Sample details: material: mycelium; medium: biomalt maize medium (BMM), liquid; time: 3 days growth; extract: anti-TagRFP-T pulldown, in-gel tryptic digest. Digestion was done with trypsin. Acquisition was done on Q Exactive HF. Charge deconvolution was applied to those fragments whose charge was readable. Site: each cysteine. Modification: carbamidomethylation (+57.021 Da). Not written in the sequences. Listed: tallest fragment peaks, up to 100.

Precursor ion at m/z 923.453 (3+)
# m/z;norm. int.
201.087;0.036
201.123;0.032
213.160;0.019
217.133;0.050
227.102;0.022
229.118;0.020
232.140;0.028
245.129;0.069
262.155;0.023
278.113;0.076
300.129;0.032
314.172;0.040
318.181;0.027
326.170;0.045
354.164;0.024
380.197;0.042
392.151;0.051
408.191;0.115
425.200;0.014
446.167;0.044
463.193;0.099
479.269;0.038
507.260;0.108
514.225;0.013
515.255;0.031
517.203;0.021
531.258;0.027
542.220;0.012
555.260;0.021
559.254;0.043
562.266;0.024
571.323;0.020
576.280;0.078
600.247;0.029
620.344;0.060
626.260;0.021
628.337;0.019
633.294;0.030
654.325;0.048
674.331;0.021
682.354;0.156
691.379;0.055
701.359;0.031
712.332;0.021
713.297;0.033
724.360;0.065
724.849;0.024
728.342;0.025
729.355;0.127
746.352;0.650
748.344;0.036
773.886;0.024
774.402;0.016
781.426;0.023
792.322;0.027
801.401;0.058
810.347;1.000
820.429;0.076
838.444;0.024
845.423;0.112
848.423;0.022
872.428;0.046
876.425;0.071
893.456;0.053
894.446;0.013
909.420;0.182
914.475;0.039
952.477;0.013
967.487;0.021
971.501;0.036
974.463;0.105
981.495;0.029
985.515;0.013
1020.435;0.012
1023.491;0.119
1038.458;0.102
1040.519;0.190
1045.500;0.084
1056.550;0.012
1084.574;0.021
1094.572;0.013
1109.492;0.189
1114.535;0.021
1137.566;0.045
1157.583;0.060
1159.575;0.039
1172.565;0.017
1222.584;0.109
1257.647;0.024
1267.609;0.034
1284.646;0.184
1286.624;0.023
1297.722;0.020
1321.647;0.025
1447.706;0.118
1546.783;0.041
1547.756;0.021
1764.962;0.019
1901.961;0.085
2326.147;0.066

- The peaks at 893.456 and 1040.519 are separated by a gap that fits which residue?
  A residue mass of 147.068, that of phenylalanine (F), matches the observed gap of 147.063.

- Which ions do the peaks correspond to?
  201.087 internal AE
201.123 internal EV-CO
213.160 internal VL
217.133 internal FP-CO
229.118 internal EV
245.129 internal FP
278.113 b2
300.129 internal NNA
314.172 internal LAE
318.181 internal GIF
326.170 internal EVP
392.151 b3
408.191 internal PFY
446.167 b4-NH3
463.193 b4
507.260 internal PFYV
555.260 y10²⁺
559.254 b5-NH3
562.266 y5-CH4SO
576.280 b5
620.344 internal PFYVL
626.260 y5
633.294 b6
691.379 internal PFYVLA
713.297 y6
729.355 b7-NH3
746.352 y7-CH4SO
792.322 y7-H2O
810.347 y7
845.423 y8-CH4SO
876.425 b8-NH3
893.456 b8
909.420 y8
974.463 y9-CH4SO
1020.435 y9-H2O
1023.491 b9-NH3
1038.458 y9
1040.519 b9
1045.500 y10-CH4SO
1109.492 y10
1137.566 b10
1222.584 y11
1257.647 y12-CH4SO
1267.609 b11-NH3
1284.646 b11
1321.647 y12
1447.706 b12
1546.783 b13

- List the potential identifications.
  {"YNNALGIFFPFYVLAEVPSNM[+15.9949]AM[+15.9949]K": 0.99}

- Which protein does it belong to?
  Major facilitator superfamily (MFS) profile domain-containing protein (SMACR_12747, A0A8S8ZWR1), residues 94 to 117.

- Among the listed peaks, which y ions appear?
  y5, y6, y7, y8, y9, y10, y11 and y12.

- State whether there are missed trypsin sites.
  There are none.